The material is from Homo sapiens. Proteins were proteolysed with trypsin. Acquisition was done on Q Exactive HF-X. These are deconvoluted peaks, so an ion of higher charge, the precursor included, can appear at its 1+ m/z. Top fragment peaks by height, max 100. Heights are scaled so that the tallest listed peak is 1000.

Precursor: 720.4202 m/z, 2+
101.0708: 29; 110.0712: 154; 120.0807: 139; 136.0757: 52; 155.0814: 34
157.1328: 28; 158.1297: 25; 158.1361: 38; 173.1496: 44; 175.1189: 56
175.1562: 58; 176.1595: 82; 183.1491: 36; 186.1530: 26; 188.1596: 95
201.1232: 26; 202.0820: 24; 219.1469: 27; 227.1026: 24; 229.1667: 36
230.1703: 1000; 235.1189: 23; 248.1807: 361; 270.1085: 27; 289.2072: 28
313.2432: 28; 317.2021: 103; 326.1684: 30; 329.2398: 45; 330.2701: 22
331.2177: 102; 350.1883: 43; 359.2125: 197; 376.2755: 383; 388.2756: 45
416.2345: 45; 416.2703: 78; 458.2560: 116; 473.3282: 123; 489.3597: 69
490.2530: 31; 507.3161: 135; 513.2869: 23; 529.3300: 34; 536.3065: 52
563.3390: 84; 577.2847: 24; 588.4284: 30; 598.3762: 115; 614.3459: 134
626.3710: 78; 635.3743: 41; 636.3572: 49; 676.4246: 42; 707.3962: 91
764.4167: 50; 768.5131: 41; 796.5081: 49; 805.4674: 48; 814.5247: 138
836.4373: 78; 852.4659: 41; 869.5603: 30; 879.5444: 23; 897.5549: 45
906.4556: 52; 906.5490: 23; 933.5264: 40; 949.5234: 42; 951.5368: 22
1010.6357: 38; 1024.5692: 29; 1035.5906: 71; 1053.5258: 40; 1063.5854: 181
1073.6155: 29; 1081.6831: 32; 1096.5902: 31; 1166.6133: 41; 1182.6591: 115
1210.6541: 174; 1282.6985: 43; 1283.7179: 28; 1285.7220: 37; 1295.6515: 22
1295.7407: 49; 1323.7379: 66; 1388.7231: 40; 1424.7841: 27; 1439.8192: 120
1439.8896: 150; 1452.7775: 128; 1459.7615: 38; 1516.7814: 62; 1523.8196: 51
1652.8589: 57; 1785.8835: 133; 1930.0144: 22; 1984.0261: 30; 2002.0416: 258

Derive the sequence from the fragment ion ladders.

The precursor sits at m/z 720.4202 with charge 2+, so the neutral mass is 1438.826 Da.

y series (read from the C-terminus; start 19.018, water plus a proton):
y1 376.2755: +357.2577 = K(+229.16)
y2 507.3161: +131.0406 = M
y3 635.3743: +128.0582 = Q
y4 764.4167: +129.0424 = E
y6 1024.5692: +260.1525 = a gap that fits F + L/I (order open)
Step from the last y ion to MH+: 415.26 = a gap that fits S + V, after taking off the terminal +229.16 (order open)

b ions, from the N-terminus, starting at a proton (1.007):
b1 317.2021: +316.1948 = S with the terminal +229.16
b2 416.2703: +99.0682 = V
b3 563.3390: +147.0687 = F
b4 676.4246: +113.0856 = L/I
b5 805.4674: +129.0428 = E
b6 933.5264: +128.0590 = Q
Step from the last b ion to MH+ less water: 488.30 = a gap that fits K(+229.16) + M (order open)

The match is (+229.16)-SVFLEQMK(+229.16) (calculated mass 1438.826 Da). The steps do not tell L from I, so the letters chosen there are not shown by the ladders.

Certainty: near certain
Marked peaks:
101.0708,imm. Q
120.0807,imm. F
230.1703,tag ion
289.2072,a1
317.2021,b1
376.2755,y1
388.2756,a2
416.2703,b2
507.3161,y2
563.3390,b3
635.3743,y3
676.4246,b4
764.4167,y4
805.4674,b5
933.5264,b6
1024.5692,y6